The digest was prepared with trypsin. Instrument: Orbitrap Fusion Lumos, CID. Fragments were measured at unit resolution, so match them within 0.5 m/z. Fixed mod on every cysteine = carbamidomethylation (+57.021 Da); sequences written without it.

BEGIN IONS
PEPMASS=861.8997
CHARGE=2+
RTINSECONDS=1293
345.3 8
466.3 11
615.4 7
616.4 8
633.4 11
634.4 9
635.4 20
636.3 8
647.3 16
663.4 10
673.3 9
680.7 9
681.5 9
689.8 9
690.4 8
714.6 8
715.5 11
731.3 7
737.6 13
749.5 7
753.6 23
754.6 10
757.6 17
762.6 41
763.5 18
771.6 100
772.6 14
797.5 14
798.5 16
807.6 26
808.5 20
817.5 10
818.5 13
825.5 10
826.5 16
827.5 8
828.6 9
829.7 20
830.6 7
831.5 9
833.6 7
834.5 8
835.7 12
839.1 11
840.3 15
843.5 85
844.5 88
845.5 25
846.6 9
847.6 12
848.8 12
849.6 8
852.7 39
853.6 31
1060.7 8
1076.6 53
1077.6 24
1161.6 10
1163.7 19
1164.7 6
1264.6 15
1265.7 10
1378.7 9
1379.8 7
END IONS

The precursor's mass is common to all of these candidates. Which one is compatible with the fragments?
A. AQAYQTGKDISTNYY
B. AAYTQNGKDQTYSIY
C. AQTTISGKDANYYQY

Answer: A, AQAYQTGKDISTNYY. The b and y ions that match come to 14 for A, 5 for B and 4 for C.

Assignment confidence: high
Peak labels: 345.3: y2, 647.3: y5, 1060.7: y9, 1161.6: y10, 762.6: y13²⁺, 826.5: y14²⁺, 663.4: b6, 1076.6: b10, 1163.7: b11, 1264.6: b12, 1378.7: b13, 771.6: b14²⁺, 831.5: b8-NH3, 635.4: a6, 852.7: prec-H2O²⁺, 1077.6: b10+i, 1164.7: b11+i, 1265.7: b12+i, 1379.8: b13+i